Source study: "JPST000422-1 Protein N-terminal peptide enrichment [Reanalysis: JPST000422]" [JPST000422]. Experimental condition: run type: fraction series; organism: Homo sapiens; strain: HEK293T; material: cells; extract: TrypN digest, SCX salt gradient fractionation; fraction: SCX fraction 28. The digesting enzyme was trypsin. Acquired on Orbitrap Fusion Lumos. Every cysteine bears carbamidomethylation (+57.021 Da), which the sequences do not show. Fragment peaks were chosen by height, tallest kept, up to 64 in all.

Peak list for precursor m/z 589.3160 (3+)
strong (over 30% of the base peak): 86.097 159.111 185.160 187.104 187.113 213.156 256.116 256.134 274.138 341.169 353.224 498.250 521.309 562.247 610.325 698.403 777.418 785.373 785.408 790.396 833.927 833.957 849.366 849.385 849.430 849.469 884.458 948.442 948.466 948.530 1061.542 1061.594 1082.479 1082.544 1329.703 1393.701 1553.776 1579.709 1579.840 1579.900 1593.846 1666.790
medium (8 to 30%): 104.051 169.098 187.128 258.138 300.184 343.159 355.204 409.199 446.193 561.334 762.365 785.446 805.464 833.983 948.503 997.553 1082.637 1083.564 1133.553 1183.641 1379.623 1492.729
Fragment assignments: imm L/I (86.10) | imm M (104.05) | a2+ (159.11) | b2-H2O+ (169.10) | b2+ (187.10) | b3-H2O+ (256.13) | b3+ (274.14) | b4-H2O+ (355.20) | y14+++ (498.25) | y4+ (562.25) | y11++ (610.33) | y6+ (762.37) | y7-CH4SO+ (785.41) | y15++ (790.40) | y16++ (833.93) | y7+ (849.39) | y8-CH4SO+ (884.46) | y8+ (948.47) | y9-CH4SO+ (997.55) | y9+ (1061.54) | y13+ (1393.70) | y14+ (1492.73) | y15+ (1579.84) | y16+ (1666.79)
Ranked matches:
1. VSSVSSSALVSSLHMM[+15.9949]K	55%
2. VSSVSSSALVSSLHM[+15.9949]MK	40%